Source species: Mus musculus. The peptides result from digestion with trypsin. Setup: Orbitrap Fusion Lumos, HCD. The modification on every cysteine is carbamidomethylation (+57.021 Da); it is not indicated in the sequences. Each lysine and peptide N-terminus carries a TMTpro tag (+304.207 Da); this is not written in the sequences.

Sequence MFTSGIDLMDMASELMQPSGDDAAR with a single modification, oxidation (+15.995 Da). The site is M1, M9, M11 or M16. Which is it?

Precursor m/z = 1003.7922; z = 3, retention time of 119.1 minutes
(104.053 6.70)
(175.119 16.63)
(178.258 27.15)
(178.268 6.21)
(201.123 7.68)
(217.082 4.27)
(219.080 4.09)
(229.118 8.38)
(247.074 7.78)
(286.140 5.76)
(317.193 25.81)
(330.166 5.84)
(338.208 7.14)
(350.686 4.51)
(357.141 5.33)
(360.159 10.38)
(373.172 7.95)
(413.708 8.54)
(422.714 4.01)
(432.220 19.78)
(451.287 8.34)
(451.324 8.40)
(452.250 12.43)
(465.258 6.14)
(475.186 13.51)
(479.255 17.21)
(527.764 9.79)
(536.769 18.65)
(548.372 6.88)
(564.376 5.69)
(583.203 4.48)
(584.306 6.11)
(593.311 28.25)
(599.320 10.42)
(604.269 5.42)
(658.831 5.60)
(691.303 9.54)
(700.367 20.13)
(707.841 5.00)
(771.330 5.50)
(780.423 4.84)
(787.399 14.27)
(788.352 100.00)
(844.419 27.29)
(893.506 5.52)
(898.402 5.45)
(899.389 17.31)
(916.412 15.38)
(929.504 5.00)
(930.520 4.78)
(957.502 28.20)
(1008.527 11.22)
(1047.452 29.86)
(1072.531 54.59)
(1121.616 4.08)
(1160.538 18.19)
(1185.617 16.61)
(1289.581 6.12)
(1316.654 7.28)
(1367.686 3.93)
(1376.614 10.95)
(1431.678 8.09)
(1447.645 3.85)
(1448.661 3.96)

The modified residue is M1: M[+15.9949]FTSGIDLMDMASELMQPSGDDAAR. b5 at 844.419, b6 at 957.502 and b7 at 1072.531: consistent with M1, not with M9. There is a fit between b5 at 844.419, b6 at 957.502 and b7 at 1072.531 and M1, and none between b5 at 844.419, b6 at 957.502 and b7 at 1072.531 and M11. A fit to b6 at 957.502, y10 at 1047.452 and b7 at 1072.531 is obtained with M1 and not with M16.

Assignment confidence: confident
Annotated peaks: 104.053 (imm M), 175.119 (y1), 201.123 (internal ID-CO), 217.082 (internal SE), 219.080 (internal MD-CO), 229.118 (internal ID), 247.074 (internal MD), 286.140 (internal GID), 317.193 (y3), 330.166 (internal SEL), 357.141 (internal PSGD), 360.159 (internal DLM), 373.172 (internal SGID), 432.220 (y4), 452.250 (b1), 475.186 (internal DLMD), 599.320 (b2), 604.269 (y6), 691.303 (y7), 700.367 (b3), 771.330 (y8-NH3), 780.423 (b5-CH4SO), 787.399 (b4), 788.352 (y8), 844.419 (b5), 893.506 (b6-CH4SO), 898.402 (y9-H2O), 899.389 (y9-NH3), 916.412 (y9), 929.504 (a6), 957.502 (b6), 1008.527 (b7-CH4SO), 1047.452 (y10), 1072.531 (b7), 1121.616 (b8-CH4SO), 1160.538 (y11), 1185.617 (b8), 1289.581 (y12), 1316.654 (b9), 1367.686 (b10-CH4SO), 1376.614 (y13), 1431.678 (b10), 1447.645 (y14)